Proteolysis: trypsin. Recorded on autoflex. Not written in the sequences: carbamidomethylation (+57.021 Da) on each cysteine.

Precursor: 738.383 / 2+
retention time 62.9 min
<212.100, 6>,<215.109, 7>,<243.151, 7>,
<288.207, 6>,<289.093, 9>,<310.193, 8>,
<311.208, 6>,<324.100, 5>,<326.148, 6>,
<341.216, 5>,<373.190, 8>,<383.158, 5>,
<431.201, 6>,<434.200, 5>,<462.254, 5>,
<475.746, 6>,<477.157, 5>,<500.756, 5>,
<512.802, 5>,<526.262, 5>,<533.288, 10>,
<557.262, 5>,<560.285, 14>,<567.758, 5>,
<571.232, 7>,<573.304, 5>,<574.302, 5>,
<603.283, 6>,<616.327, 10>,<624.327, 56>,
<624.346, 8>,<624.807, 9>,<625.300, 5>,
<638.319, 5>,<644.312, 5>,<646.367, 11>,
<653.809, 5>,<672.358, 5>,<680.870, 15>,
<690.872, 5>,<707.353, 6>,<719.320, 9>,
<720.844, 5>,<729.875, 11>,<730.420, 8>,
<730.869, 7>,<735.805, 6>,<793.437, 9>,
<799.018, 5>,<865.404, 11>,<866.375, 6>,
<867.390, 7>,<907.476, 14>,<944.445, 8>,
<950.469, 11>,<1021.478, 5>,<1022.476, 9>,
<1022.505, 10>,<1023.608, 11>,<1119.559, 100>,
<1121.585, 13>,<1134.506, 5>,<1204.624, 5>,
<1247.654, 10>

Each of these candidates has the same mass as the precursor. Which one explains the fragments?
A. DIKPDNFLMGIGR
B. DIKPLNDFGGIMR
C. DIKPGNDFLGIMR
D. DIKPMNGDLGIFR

Answer A: DIKPDNFLMGIGR. Count the b and y ions that match: 10 for A, 8 for B, 7 for C and 6 for D.

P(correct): 99%
Matched peaks: 533.288 [y5] | 560.285 [y10++] | 624.327 [y11++] | 646.367 [y6] | 672.358 [y12-NH3++] | 680.870 [y12++] | 729.875 [precursor-NH3++] | 793.437 [y7] | 907.476 [y8] | 1022.505 [y9] | 1119.559 [y10] | 1247.654 [y11]